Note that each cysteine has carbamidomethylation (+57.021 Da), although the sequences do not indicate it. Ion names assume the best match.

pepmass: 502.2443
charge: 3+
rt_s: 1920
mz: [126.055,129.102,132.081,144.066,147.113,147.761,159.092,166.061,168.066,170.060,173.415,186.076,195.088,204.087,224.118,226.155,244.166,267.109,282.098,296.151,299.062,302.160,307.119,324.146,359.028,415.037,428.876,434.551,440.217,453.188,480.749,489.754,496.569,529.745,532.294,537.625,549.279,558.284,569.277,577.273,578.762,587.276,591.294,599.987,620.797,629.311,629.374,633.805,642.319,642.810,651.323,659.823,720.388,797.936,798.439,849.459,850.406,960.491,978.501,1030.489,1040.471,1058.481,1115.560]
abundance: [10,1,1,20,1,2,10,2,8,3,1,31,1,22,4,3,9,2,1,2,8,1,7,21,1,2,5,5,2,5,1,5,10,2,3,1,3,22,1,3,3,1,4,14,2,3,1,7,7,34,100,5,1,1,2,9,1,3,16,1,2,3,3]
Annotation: none made
Match: not identified
Neutral mass: 1503.711 Da

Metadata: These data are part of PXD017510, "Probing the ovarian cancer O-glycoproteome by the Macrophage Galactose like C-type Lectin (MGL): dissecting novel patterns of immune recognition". Organism(s): Homo sapiens. Digestion enzyme: trypsin. Acquisition details: instrument Orbitrap Fusion, fragmentation HCD.